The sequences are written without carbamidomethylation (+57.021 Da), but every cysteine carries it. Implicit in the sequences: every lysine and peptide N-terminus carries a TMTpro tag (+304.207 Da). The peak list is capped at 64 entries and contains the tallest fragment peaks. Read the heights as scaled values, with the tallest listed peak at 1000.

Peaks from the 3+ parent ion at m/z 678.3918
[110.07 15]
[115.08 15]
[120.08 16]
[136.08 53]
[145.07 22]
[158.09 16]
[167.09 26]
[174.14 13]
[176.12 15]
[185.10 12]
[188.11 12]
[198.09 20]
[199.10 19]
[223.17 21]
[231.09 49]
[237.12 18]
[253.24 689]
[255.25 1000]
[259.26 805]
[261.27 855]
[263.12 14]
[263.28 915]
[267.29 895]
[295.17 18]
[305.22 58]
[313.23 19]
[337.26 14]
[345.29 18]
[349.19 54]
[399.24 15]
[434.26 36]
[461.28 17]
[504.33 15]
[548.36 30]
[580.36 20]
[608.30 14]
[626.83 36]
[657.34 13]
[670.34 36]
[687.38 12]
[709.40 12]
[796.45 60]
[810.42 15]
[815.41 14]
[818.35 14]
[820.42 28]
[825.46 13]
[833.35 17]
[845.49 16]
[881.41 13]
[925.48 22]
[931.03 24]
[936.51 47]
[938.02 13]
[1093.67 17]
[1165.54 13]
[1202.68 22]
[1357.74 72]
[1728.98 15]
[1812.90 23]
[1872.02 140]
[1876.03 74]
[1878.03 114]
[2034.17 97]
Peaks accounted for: y_2 +EK (580.36); y_3 +E (709.40); y_4 +S (796.45); y_5 +E (925.48); b_1 +E (434.26)
Candidate sequences:
1) ELKEESEEK (0.90)
Mods: only the fixed ones
Elemental formula: C70[13C]21H152N14[15N]6O30
Calculated monoisotopic mass: 2032.1510 Da
Precursor mass error: +1.3 ppm
Share of listed intensity explained: 2%
Cleavages seen: 5 of 8
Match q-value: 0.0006

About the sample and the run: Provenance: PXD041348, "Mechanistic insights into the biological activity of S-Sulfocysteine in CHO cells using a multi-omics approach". The sample was sourced from Cricetulus griseus. Experimental condition: run type: fraction series; strain: CHO-K1 GS; material: cells; extract: tryptic peptides, high pH reversed-phase fraction; fraction: fraction 2. Proteolysis was carried out with trypsin. The instrument in this experiment was timsTOF Pro.